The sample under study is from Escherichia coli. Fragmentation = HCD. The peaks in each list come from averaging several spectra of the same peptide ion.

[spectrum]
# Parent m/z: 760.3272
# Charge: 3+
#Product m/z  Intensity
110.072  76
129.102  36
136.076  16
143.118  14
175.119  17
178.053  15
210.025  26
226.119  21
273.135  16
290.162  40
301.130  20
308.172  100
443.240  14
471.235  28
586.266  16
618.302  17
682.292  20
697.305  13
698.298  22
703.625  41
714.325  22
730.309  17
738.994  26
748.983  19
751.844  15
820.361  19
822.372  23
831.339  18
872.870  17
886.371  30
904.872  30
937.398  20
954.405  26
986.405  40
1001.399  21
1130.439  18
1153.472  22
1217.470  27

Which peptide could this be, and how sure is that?
GLHYFSDNKSEDGDQTYM[+15.9949]R (secure, 99%)

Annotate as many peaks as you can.
110.072: immonium H
136.076: immonium Y
143.118: a2
175.119: y1
273.135: internal HY-CO
290.162: b3-H2O
301.130: internal HY
308.172: b3
443.240: a4
471.235: b4
586.266: y4
618.302: b5
697.305: b12 2+
703.625: y17 3+
714.325: y5
730.309: y12 2+
738.994: parent-CH4SO 3+
820.361: b7
822.372: y7-CH4SO
831.339: y14 2+
872.870: y15-CH4SO 2+
886.371: y7
904.872: y15 2+
937.398: y8-CH4SO
954.405: y16-CH4SO 2+
986.405: y16 2+
1001.399: y8
1130.439: y9
1153.472: y10-CH4SO
1217.470: y10